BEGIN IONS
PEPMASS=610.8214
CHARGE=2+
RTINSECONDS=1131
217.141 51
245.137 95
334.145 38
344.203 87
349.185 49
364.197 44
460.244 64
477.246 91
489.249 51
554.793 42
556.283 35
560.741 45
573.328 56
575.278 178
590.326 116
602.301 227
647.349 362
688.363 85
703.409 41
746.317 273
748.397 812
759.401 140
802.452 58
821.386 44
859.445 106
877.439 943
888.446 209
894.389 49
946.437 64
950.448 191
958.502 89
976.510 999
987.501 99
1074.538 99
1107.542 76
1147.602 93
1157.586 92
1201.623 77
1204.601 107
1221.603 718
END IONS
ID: LMVETGLQSSR, probability 0.99
Modified residues: none
Elemental formula: C50H89N15O18S
Theoretical neutral mass: 1219.6231 Da
Explained intensity: 56%
Cleavages seen: 8 of 10
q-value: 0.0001
Order not shown by the fragments: S9-R11
Fragment ions: {"349.185": "y3", "477.246": "y4", "590.326": "y5", "647.349": "y6", "748.397": "y7", "877.439": "y8", "976.510": "y9", "1107.542": "y10", "344.203": "b3", "958.502": "y9-H2O", "556.283": "b5-H2O", "217.141": "a2", "602.301": "p-NH3++"}

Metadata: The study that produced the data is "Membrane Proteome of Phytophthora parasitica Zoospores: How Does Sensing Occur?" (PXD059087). Species sampled: Phytophthora nicotianae. The digestion used trypsin. Instrument used: timsTOF Pro.